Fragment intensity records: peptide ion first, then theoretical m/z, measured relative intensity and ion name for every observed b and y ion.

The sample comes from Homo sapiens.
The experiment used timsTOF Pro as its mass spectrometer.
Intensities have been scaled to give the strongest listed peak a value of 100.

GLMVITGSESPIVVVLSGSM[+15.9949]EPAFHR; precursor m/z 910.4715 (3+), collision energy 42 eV
302.153 ... 100 [b3]
401.222 ... 97 [b4]
877.967 ... 92 [y16 2+]
1214.631 ... 91 [y23 2+]
514.306 ... 82 [b5]
1029.520 ... 82 [y19 2+]
1108.554 ... 74 [y21 2+]
615.353 ... 72 [b6]
888.450 ... 59 [b9]
921.483 ... 57 [y17 2+]
1165.096 ... 56 [y22 2+]
459.246 ... 54 [y3]
1346.652 ... 54 [y12]
723.364 ... 48 [y13 2+]
1047.468 ... 48 [y9]
986.004 ... 41 [y18 2+]
312.178 ... 38 [y2]
903.414 ... 38 [y7]
1058.031 ... 37 [y20 2+]
759.407 ... 36 [b8]
627.336 ... 26 [y5]
672.375 ... 26 [b7]
990.446 ... 25 [y8]
1134.500 ... 25 [y10]
1284.687 ... 22 [b13]
756.379 ... 15 [y6]
1445.721 ... 12 [y13]
624.296 ... 11 [y11 2+]
1247.584 ... 11 [y11]

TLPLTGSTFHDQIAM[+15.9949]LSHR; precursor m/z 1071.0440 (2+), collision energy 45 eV
583.345 ... 100 [b6]
425.276 ... 82 [b4]
512.294 ... 82 [y4]
918.493 ... 71 [b9]
1055.552 ... 57 [b10]
971.509 ... 54 [y8]
526.324 ... 51 [b5]
215.139 ... 42 [b2]
399.210 ... 27 [y3]
659.329 ... 20 [y5]

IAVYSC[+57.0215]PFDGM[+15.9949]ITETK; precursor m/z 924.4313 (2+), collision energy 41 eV
795.392 ... 100 [y7]
284.197 ... 82 [b3]
478.251 ... 70 [y4]
694.323 ... 70 [b6]
791.376 ... 68 [b7]
1057.487 ... 61 [y9]
1154.540 ... 60 [y10]
534.292 ... 54 [b5]
910.419 ... 46 [y8]
447.260 ... 44 [b4]
377.203 ... 42 [y3]
1401.603 ... 42 [y12]
591.335 ... 31 [y5]
1314.570 ... 27 [y11]
1370.612 ... 25 [b12]
1257.528 ... 25 [b11]
1053.471 ... 21 [b9]
1564.666 ... 20 [y13]
738.370 ... 10 [y6]
1471.660 ... 10 [b13]

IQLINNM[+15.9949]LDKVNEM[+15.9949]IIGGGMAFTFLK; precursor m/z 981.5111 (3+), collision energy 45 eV
355.234 ... 100 [b3]
1028.523 ... 84 [y10]
986.516 ... 83 [b17 2+]
1050.547 ... 80 [y19 2+]
701.367 ... 78 [y13 2+]
242.150 ... 71 [b2]
1141.607 ... 62 [y11]
844.921 ... 54 [b14 2+]
765.888 ... 52 [y14 2+]
407.265 ... 49 [y3]
901.463 ... 48 [b15 2+]
508.313 ... 46 [y4]
696.404 ... 46 [b6]
571.307 ... 45 [y11 2+]
971.502 ... 45 [y9]
582.361 ... 44 [b5]
771.403 ... 43 [b13 2+]
936.492 ... 43 [y17 2+]
706.882 ... 42 [b12 2+]
1144.576 ... 39 [b21 2+]
627.849 ... 38 [y12 2+]
857.459 ... 37 [y7]
468.318 ... 36 [b4]
1181.086 ... 36 [y21 2+]
958.005 ... 33 [b16 2+]
1412.757 ... 33 [b12]
1124.065 ... 32 [y20 2+]
843.439 ... 31 [b7]
1294.650 ... 30 [y23 2+]
1238.108 ... 30 [y22 2+]
1298.714 ... 30 [b11]
726.419 ... 27 [y6]
1254.692 ... 27 [y12]
1688.835 ... 18 [b14]
1351.192 ... 17 [y24 2+]
914.480 ... 9 [y8]
655.381 ... 8 [y5]
956.523 ... 8 [b8]

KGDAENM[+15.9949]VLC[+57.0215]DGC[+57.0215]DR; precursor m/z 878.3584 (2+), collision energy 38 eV
301.151 ... 100 [b3]
622.225 ... 92 [y5]
861.377 ... 78 [b8]
895.340 ... 62 [y7]
501.230 ... 56 [b5]
762.309 ... 56 [b7]
782.256 ... 54 [y6]
507.198 ... 33 [y4]
1455.566 ... 32 [y12]
1141.443 ... 31 [y9]
1249.519 ... 13 [b11]